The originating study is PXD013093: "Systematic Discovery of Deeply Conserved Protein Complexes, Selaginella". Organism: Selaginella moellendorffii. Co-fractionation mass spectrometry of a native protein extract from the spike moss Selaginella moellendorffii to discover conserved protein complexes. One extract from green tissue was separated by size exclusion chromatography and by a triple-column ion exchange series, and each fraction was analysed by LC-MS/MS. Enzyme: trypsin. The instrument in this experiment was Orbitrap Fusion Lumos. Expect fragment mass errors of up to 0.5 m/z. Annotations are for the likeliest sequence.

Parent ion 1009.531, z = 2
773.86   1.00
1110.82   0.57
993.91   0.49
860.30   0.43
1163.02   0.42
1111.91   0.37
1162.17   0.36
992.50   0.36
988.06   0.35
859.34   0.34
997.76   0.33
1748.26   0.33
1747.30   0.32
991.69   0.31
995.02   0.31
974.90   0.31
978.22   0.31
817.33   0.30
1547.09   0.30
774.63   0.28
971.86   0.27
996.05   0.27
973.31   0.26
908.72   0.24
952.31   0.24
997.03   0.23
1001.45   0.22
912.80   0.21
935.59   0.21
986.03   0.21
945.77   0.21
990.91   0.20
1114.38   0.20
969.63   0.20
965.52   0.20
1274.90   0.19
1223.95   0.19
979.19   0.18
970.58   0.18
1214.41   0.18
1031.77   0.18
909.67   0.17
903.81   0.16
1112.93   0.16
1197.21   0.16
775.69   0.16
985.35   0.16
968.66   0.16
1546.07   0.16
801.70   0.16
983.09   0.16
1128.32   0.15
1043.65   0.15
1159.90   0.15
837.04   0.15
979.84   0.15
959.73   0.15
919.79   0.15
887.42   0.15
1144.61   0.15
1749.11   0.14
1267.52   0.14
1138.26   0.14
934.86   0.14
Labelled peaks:
773.86	y14++
817.33	y15++
908.72	b10+
909.67	b10+ 13C
1110.82	y10+
1111.91	y10+ 13C
1223.95	y11+
1546.07	y14+
1747.30	b18+
Putative IDs: {"GGGVDSPPQLPLTAEVLDPR": 0.90}
Molecular formula: C88H144N24O30; Calculated monoisotopic mass: 2017.0480 Da; Matched intensity: 21%; Backbone bonds with an ion: 5 of 19; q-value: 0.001; Protein's organism: Selaginella moellendorffii; Order not fixed by the main ion series: G1-D5, P7-Q9, P11-D18, P19-R20